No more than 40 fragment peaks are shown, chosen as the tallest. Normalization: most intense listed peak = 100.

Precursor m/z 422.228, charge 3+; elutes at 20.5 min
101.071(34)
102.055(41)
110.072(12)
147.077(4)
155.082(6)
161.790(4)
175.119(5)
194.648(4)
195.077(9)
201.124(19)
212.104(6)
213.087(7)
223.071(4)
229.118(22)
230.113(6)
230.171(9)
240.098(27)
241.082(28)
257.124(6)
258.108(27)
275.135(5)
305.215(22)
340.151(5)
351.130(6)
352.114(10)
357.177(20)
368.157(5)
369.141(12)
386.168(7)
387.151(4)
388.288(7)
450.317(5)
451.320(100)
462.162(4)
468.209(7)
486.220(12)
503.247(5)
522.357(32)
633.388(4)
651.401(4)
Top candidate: VEQEQEAK[+304.2071] - very strong
Modifications: a TMTpro tag on K8
Chemical formula: C47[13C]7H90N12[15N]2O20
Explained intensity: 74%
Source protein: Ran-binding protein 3 (RANBP3, Q9H6Z4)
Precursor neutral mass: 1263.662 Da
Order not shown by the fragments: V1-E2
Peak annotations: 451.320 y1; 522.357 y2; 651.401 y3; 229.118 b2; 357.177 b3; 486.220 b4; 633.388 y3-H2O; 340.151 b3-NH3; 468.209 b4-H2O; 201.124 a2; 230.113 EQ-CO internal; 240.098 EQ-H2O internal; 258.108 EQ internal; 368.157 QEQ-H2O internal; 369.141 EQE-H2O internal; 386.168 QEQ internal; 387.151 EQE internal; 101.071 Q immonium; 102.055 E immonium; 305.215 tag ion

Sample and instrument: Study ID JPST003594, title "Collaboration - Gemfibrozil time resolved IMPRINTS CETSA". organism=Homo sapiens. Experimental condition: strain: PC3; fraction: 12. The proteins underwent trypsin digestion. How were the spectra acquired? On Q Exactive, using HCD.